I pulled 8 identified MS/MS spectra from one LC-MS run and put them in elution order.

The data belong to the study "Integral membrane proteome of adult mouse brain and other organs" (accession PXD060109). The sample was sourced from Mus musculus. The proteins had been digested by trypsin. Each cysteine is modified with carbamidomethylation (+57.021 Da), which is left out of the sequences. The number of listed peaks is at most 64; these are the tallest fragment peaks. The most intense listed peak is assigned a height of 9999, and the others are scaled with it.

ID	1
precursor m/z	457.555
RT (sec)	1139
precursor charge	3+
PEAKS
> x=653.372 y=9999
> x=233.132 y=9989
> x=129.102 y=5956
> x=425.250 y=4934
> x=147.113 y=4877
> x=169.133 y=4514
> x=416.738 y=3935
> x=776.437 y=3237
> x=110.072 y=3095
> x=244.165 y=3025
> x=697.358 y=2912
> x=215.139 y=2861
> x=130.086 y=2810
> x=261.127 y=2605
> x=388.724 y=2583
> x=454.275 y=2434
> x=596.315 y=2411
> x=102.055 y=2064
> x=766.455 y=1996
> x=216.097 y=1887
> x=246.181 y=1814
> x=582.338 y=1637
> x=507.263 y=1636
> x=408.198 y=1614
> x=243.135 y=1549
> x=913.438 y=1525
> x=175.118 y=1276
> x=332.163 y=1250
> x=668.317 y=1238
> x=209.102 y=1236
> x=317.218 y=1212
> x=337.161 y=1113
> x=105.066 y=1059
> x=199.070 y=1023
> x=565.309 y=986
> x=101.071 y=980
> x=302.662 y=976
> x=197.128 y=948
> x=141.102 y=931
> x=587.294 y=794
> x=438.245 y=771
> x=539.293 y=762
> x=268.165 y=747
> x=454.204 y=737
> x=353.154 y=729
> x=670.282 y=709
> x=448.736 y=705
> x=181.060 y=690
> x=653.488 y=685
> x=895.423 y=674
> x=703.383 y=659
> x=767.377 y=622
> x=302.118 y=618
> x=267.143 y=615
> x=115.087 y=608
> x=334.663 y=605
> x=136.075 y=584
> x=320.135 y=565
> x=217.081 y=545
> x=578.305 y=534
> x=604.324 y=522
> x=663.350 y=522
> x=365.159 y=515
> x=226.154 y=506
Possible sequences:
#1 LESQSETGTGHPK	99%
Fragment ions:
imm. Q: 101.071
imm. E: 102.055
imm. H: 110.072
y1-H2O: 129.102
y1-NH3: 130.086
y1: 147.113
a2: 215.139
internal-GTG: 216.097
y2-H2O: 226.154
b2: 243.135
y2: 244.165
internal-GTGH: 353.154
y4: 438.245
y5: 539.293
y6-H2O: 578.305
y6: 596.315
y7: 697.358
y9-H2O: 895.423
y9: 913.438
Probable second peptide in the scan: M[+15.9949]LAQHAVK [z=2] - y2 246.181, b2 261.127, y3 317.218, b3 332.163, y4 454.275, y5 582.338, y6 653.372, b6 668.317, y7 766.455

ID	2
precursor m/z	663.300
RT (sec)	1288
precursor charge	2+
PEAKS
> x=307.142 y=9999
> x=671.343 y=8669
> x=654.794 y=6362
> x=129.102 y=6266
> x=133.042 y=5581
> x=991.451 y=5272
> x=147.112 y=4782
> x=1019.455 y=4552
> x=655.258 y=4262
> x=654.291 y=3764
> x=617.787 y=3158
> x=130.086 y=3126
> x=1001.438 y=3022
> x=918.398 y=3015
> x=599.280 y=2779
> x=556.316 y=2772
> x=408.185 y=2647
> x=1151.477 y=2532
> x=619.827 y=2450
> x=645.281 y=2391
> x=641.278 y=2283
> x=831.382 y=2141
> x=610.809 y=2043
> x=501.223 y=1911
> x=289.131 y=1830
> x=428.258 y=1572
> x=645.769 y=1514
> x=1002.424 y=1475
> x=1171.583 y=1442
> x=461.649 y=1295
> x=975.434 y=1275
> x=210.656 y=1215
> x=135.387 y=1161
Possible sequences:
#1 RGTIQDCSTCK	99%
Fragment ions:
y1-H2O: 129.102
y1-NH3: 130.086
imm. C(cam): 133.042
y1: 147.112
y2-H2O: 289.131
y2: 307.142
y3: 408.185
b4: 428.258
b9-H2O^2: 501.223
b5: 556.316
parent-H2O^2: 654.291
parent-NH3^2: 654.794
y5: 655.258
b6: 671.343
b7: 831.382
b8: 918.398
a9: 991.451
b9-H2O: 1001.438
b9-NH3: 1002.424
b9: 1019.455
y10-H2O: 1151.477

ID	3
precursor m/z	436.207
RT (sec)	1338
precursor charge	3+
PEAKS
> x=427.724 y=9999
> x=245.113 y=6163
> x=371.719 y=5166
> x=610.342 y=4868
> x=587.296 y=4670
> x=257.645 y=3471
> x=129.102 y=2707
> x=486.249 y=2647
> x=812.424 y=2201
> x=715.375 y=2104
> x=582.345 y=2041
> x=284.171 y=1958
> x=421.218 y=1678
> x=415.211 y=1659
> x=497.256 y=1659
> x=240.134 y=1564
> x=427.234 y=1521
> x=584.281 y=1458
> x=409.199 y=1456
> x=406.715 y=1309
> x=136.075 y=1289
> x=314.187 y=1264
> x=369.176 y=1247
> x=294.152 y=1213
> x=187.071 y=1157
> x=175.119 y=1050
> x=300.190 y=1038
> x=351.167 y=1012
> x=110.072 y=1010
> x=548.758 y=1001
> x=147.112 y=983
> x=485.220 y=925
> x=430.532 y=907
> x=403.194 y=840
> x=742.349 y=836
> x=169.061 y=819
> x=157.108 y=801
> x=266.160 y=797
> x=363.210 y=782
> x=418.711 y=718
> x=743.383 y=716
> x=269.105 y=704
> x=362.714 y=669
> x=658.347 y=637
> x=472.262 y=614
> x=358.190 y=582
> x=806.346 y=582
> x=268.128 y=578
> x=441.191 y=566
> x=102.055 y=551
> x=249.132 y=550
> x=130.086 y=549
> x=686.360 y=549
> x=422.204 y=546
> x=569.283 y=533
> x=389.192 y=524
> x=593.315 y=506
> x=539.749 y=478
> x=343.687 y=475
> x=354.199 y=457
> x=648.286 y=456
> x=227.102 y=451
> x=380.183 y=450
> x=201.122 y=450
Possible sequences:
#1 KEDKGTYYM[+15.9949]R	90%
Fragment ions:
imm. E: 102.055
imm. Y: 136.075
y1-H2O: 157.108
y1: 175.119
b2-H2O: 240.134
b7-NH3^2: 403.194
y3-CH4SO: 421.218
parent-NH3^3: 430.532
y3: 485.220
y4-CH4SO: 584.281
y4: 648.286
y6-CH4SO: 742.349
y6: 806.346
Probable second peptide in the scan: EGVTAMHK [z=2] - y1 147.112, b2 187.071, y2 284.171, y3 415.211, y4 486.249, y5 587.296, y7 743.383

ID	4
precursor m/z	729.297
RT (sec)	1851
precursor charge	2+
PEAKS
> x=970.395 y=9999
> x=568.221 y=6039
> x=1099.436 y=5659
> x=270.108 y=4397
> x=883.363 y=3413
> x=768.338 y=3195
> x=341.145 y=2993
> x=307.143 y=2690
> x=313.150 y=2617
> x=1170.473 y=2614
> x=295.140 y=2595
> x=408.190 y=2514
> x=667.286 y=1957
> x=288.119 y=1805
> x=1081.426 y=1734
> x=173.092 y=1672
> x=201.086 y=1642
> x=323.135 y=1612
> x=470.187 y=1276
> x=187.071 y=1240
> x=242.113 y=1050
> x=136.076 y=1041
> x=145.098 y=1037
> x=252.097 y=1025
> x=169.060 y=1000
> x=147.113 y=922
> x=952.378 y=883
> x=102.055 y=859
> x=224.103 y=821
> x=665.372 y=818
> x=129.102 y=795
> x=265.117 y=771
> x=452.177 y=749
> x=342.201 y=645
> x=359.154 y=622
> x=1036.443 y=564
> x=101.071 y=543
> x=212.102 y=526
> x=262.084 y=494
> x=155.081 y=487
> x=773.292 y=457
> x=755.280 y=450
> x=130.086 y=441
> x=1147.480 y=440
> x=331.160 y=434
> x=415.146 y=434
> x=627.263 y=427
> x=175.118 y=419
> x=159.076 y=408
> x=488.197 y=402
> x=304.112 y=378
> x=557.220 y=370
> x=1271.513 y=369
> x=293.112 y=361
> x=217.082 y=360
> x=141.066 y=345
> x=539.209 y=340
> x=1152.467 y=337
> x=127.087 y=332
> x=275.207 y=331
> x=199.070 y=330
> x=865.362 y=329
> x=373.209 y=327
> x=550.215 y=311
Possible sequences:
#1 EGTAESDTVCTCK	99%
Fragment ions:
a1: 102.055
y1-H2O: 129.102
y1-NH3: 130.086
internal-TA-CO: 145.098
y1: 147.113
internal-TA-H2O: 155.081
a2: 159.076
b2-H2O: 169.060
internal-TA: 173.092
b2: 187.071
internal-ES-H2O: 199.070
internal-AE: 201.086
internal-ES: 217.082
internal-CT: 262.084
b3-H2O: 270.108
b3: 288.119
internal-SDT: 304.112
y2: 307.143
a4: 331.160
b4-H2O: 341.145
b4: 359.154
y3: 408.190
b5-H2O: 470.187
b5: 488.197
b6-H2O: 557.220
y4: 568.221
y11-H2O^2: 627.263
y5: 667.286
y6: 768.338
b8-H2O: 773.292
y7: 883.363
y8-H2O: 952.378
y8: 970.395
y9-H2O: 1081.426
y9: 1099.436
y10-H2O: 1152.467
y10: 1170.473
y11: 1271.513

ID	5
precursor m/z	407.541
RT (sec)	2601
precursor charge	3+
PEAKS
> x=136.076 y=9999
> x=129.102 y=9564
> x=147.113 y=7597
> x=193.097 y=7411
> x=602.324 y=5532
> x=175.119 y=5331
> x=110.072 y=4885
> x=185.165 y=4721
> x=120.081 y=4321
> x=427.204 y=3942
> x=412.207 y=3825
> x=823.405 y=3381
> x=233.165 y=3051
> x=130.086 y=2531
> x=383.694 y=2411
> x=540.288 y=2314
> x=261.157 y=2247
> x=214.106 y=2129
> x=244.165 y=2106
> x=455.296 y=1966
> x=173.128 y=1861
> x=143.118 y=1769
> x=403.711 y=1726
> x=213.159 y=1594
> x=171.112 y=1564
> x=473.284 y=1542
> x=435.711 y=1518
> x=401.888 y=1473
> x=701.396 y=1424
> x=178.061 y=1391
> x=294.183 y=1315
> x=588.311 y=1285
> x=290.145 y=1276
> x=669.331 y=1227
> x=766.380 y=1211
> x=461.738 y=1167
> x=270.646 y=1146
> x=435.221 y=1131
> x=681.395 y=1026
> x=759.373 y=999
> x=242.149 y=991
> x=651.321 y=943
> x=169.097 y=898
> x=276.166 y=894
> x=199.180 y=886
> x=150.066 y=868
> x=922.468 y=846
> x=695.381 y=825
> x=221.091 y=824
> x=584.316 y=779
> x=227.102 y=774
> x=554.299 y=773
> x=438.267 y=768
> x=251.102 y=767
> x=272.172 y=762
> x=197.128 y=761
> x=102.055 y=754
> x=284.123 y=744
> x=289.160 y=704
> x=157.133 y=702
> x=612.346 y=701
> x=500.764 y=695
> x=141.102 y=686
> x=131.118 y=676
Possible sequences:
#1 GYIQM[+15.9949]THLNK	99%
Fragment ions:
imm. H: 110.072
y1-H2O: 129.102
y1-NH3: 130.086
imm. Y: 136.076
y1: 147.113
a2: 193.097
b2: 221.091
y2: 261.157
y7-H2O^2: 435.221
y7-NH3^2: 435.711
y8^2: 500.764
y5: 612.346
y6-CH4SO: 695.381
y6: 759.373
Probable second peptide in the scan: KGLVGPELHDR [z=3] - y1 175.119, y2 290.145, y3 427.204, b5 455.296, y4 540.288, y5 669.331, b7 681.395, y6 766.380, y7 823.405, y8 922.468

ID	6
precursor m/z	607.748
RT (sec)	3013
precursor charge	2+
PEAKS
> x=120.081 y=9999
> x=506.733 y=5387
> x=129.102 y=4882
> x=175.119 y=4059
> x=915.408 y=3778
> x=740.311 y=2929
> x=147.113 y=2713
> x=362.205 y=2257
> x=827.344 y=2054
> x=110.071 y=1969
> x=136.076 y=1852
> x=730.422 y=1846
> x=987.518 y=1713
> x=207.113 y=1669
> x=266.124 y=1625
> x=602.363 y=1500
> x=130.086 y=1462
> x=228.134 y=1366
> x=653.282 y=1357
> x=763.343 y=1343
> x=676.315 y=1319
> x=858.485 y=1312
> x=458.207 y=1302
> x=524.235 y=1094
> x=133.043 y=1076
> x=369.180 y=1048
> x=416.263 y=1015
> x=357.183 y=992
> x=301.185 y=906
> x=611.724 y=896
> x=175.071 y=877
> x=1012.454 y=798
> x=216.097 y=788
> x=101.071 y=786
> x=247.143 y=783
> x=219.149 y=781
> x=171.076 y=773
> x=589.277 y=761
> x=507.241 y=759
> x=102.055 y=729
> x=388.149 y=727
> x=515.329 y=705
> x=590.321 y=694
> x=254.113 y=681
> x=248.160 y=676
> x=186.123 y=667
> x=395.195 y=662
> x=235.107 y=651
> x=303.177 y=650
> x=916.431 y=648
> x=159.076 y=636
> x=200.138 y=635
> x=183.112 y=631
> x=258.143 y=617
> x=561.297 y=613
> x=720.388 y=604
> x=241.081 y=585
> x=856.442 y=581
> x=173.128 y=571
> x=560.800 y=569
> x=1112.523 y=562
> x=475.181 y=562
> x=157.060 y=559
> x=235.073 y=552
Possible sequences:
#1 [-17.0265]-QEFSSEEM[+15.9949]TK	99%
Fragment ions:
imm. Q: 101.071
imm. E: 102.055
imm. F: 120.081
y1-H2O: 129.102
y1-NH3: 130.086
y1: 147.113
b2: 241.081
y2: 248.160
b3: 388.149
y3: 395.195
b4: 475.181
y4: 524.235
y5-CH4SO: 589.277
y5: 653.282
y6-CH4SO: 676.315
y6: 740.311
y7-CH4SO: 763.343
y7: 827.344
Probable second peptide in the scan: LNEQQSVLQR [z=2] - y1 175.119, b2 228.134, y2 303.177, y3 416.263, y4 515.329, y5 602.363, y6 730.422, y8 987.518

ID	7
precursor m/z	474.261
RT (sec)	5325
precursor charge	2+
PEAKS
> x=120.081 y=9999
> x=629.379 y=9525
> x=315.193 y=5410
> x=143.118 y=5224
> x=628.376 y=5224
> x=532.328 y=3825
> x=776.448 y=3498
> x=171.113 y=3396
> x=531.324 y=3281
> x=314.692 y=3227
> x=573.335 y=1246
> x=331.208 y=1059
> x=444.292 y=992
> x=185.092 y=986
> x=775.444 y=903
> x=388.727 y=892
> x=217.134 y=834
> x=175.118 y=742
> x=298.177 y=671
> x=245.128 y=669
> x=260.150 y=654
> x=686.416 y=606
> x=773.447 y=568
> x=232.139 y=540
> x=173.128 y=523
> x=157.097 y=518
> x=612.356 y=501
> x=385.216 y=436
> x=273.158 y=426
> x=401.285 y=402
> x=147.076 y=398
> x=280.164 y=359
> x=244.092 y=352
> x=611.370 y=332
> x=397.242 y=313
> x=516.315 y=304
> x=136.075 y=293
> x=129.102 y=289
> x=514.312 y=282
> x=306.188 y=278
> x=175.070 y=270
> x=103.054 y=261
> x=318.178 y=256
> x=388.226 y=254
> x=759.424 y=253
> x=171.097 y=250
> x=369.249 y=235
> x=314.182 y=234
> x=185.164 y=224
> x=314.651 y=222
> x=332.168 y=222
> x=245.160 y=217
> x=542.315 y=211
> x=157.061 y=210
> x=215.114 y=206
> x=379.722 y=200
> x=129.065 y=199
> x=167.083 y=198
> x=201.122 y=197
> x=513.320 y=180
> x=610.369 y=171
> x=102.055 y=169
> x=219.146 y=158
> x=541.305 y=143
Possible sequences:
#1 SSSLGDLLR	90%
Fragment ions:
a2: 147.076
b2-H2O: 157.061
b2: 175.070
y1: 175.118
b3-H2O: 244.092
y3: 401.285
y4: 516.315
y5: 573.335
y6: 686.416
y7: 773.447

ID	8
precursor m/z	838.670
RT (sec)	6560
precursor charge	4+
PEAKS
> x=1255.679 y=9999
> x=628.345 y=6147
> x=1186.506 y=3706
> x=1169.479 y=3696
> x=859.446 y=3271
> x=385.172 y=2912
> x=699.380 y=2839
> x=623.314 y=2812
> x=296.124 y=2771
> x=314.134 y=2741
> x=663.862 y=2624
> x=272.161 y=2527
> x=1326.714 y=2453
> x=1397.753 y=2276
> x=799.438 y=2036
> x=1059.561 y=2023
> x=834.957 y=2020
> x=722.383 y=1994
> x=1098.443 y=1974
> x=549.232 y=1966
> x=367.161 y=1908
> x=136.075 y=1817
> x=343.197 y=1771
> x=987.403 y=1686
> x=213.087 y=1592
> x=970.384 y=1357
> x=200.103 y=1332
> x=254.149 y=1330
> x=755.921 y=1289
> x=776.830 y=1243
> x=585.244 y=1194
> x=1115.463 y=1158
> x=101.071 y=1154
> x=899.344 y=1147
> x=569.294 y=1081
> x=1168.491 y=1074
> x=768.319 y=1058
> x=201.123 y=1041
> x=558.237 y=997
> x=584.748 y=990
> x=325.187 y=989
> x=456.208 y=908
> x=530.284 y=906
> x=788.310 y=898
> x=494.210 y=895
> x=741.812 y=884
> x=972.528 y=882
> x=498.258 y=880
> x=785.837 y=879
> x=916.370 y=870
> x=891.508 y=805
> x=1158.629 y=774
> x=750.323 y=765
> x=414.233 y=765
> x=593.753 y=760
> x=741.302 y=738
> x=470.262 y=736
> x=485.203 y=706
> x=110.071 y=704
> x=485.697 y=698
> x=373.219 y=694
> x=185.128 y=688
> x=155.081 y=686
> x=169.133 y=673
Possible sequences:
#1 QAGAYHCQAQAPDTAIASLAAPVSLHVSYTPR	99%
Fragment ions:
a1: 101.071
imm. H: 110.071
imm. Y: 136.075
internal-AI: 185.128
b2: 200.103
internal-SL: 201.123
internal-PD: 213.087
internal-IAS-H2O: 254.149
internal-IAS: 272.161
internal-PDT-H2O: 296.124
internal-PDT: 314.134
internal-AIAS: 343.197
y3: 373.219
internal-APDT: 385.172
b9-H2O^2: 485.203
b9-NH3^2: 485.697
b9^2: 494.210
internal-PDTAI: 498.258
y9^2: 530.284
b10-H2O^2: 549.232
b10^2: 558.237
internal-PDTAIA: 569.294
b11-H2O^2: 584.748
b11-NH3^2: 585.244
b11^2: 593.753
y5: 623.314
y11^2: 628.345
y12^2: 663.862
y13^2: 699.380
y6: 722.383
b14-NH3^2: 741.812
b14^2: 750.323
y14^2: 755.921
b15-H2O^2: 776.830
b15^2: 785.837
b7: 788.310
y15^2: 799.438
y16^2: 834.957
y7: 859.446
y17^2: 891.508
b8-NH3: 899.344
b8: 916.370
b9-NH3: 970.384
y8: 972.528
b9: 987.403
y9: 1059.561
b10-NH3: 1098.443
b10: 1115.463
y10: 1158.629
b11-H2O: 1168.491
b11-NH3: 1169.479
b11: 1186.506
y11: 1255.679
y12: 1326.714
y13: 1397.753